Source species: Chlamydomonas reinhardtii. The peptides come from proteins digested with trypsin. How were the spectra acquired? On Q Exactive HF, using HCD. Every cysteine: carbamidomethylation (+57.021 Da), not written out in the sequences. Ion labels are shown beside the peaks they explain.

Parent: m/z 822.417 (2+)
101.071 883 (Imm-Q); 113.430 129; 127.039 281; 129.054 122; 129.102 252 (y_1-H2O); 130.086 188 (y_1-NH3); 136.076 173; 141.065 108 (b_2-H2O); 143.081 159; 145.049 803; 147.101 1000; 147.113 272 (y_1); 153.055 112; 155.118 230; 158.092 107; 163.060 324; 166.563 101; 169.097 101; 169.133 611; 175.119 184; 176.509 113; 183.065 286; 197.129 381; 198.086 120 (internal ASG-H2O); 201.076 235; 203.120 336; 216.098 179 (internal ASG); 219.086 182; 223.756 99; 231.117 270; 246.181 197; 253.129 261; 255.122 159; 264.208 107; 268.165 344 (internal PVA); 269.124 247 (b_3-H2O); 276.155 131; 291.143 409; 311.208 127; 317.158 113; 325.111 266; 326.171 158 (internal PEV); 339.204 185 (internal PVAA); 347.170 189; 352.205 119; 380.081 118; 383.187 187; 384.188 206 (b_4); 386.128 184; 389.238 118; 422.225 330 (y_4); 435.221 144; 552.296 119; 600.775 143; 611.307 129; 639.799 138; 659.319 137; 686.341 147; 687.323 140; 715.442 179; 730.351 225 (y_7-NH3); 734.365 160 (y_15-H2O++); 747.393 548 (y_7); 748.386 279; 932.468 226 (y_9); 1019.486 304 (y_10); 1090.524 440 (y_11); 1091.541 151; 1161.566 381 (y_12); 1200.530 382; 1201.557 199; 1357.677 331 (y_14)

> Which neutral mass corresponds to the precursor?
1642.819 Da, i.e. (m/z − 1.00728) × 2.

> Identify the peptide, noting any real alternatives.
ASQPVAASGQPEVSTSK
Match confidence: very high

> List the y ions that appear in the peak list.
y1, y4, y7, y9, y10, y11, y12 and y14.

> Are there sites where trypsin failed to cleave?
Count: 0.

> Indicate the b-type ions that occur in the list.
b4.

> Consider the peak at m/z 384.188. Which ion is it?
The m/z 384.188 peak is b_4, meaning the first 4 residues (ASQP), charge 1+.